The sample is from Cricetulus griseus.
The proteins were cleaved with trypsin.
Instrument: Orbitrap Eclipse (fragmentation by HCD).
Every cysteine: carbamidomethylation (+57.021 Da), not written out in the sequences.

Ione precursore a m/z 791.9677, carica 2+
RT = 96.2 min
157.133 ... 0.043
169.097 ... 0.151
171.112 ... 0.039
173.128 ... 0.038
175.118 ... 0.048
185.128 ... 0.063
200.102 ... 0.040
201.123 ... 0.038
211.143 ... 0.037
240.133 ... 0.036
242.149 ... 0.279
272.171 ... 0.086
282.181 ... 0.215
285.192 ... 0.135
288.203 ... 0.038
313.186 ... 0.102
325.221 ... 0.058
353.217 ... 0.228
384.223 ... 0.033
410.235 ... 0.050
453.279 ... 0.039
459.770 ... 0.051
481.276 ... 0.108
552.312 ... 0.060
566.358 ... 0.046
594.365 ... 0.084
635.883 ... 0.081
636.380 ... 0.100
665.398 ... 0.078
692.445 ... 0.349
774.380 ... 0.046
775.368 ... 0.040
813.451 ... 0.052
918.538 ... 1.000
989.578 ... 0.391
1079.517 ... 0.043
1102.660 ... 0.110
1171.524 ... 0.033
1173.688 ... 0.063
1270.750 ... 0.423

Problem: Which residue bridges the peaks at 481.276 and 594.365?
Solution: Here the gap is 113.089, a match for leucine or isoleucine (L/I) with its residue mass of 113.084.

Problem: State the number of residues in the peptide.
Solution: 16 residues in total.

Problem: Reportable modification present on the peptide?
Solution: None to report.

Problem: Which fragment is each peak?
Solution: 157.13 a(2), 169.10 int. AP, 175.12 y(1), 185.13 b(2), 200.10 int. AGA, 211.14 int. PL, 240.13 int. APA, 242.15 b(3), 272.17 y(2), 282.18 int. PAL, 285.19 a(4), 313.19 b(4), 353.22 int. APAL, 410.24 b(5), 453.28 a(6), 459.77 y(8)²⁺, 481.28 b(6), 594.37 b(7), 635.88 y(12)²⁺, 636.38 y(12)²⁺ isotope, 665.40 b(8), 692.45 y(6), 918.54 y(8), 989.58 y(9), 1102.66 y(10), 1173.69 y(11), 1270.75 y(12)

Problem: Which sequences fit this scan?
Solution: {"LAGAPALAPEPPLIPR": "99%"}

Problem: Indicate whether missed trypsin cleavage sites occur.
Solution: Count: 0.

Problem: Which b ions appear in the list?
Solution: b2, b3, b4, b5, b6, b7 and b8.